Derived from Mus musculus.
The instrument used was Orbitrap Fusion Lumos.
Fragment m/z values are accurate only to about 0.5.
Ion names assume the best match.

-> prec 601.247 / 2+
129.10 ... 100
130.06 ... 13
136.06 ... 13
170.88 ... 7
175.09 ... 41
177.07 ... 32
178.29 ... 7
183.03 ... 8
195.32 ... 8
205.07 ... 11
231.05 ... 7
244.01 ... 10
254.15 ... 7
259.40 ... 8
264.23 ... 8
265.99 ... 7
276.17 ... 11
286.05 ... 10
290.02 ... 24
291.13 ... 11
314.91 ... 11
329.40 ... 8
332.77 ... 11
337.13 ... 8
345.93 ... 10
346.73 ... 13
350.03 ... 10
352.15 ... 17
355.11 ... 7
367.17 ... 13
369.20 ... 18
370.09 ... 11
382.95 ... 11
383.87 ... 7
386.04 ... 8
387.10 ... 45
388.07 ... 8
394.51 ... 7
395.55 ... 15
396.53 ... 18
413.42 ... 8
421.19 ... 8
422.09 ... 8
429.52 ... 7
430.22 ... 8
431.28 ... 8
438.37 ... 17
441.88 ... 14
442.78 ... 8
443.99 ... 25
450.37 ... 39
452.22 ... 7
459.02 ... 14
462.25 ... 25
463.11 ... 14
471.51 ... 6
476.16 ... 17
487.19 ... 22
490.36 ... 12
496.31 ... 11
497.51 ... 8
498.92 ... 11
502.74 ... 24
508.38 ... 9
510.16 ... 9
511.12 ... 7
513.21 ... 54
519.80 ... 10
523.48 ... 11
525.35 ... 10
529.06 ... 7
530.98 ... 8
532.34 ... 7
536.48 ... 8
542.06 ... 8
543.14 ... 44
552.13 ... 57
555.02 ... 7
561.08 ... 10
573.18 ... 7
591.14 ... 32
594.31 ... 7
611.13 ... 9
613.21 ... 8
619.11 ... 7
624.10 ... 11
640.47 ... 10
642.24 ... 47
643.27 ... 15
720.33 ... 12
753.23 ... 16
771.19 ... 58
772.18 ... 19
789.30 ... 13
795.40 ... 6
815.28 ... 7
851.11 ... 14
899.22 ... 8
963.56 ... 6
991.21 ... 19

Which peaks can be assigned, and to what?
y1 175.09, a2 177.07, b2 205.07, y2 290.02, y3 387.10, y3 isotope 388.07, y8-98^2 450.37, b4 462.25, y5-98 513.21, prec-98^2 552.13, b5-18 573.18, b5 591.14, y5 611.13, y6-98 642.24, y6-98 isotope 643.27, y7-98 771.19, y7-98 isotope 772.18, b7 815.28, y8-98 899.22

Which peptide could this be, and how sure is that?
{"GFKEEGS(+79.97)PDR": "99%"}

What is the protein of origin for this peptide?
Golgin subfamily A member 3 (Golga3, P55937), residues 54 to 63.

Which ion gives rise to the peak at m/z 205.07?
Peak at m/z 205.07, assigned b2: the first 2 residues (GF), charge 1+.

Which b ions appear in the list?
b2, b4, b5 and b7.